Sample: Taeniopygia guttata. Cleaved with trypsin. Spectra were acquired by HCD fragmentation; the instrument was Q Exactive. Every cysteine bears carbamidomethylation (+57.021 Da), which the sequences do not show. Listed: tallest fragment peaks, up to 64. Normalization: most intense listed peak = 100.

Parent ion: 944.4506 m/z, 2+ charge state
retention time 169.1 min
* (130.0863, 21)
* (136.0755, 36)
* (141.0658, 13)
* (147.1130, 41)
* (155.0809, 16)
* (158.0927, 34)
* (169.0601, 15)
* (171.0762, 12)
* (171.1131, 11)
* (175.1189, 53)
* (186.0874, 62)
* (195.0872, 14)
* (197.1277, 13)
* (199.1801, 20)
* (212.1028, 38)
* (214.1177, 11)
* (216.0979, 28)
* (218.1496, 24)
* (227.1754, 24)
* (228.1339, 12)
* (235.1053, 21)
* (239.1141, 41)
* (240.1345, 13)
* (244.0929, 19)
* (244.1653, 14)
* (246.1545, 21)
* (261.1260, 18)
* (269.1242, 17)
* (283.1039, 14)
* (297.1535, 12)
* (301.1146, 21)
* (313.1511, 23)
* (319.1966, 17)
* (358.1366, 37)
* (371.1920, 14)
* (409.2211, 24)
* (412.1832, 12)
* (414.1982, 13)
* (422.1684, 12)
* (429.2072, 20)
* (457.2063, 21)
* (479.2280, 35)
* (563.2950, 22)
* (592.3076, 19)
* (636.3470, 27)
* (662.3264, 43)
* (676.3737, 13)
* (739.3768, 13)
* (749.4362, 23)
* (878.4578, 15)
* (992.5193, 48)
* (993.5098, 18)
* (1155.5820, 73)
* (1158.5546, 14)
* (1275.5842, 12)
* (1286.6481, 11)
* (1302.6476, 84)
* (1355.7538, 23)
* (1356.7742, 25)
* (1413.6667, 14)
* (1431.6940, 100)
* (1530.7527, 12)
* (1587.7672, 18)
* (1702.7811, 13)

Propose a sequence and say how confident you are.
NADGVEFYNEINLYAR
Match probability: 99%

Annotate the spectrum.
y11 (1431.6940) | y10 (1302.6476) | y9 (1155.5820) | b2 (186.0874) | y1 (175.1189) | y8 (992.5193) | b4 (358.1366) | Y immonium (136.0755) | a2 (158.0927) | internal NE-CO (216.0979) | y5 (636.3470) | y3 (409.2211) | y6 (749.4362) | b3 (301.1146) | b5 (457.2063) | y2 (246.1545) | a5 (429.2072) | internal NE (244.0929) | y13 (1587.7672) | b2-NH3 (169.0601) | b3-H2O (283.1039) | y11-H2O (1413.6667) | internal IN (228.1339) | y12 (1530.7527)

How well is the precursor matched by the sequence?
The calculated value is m/z 944.4472, and the resulting error is +3.6 ppm.

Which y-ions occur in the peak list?
y1, y2, y3, y5, y6, y8, y9, y10, y11, y12 and y13.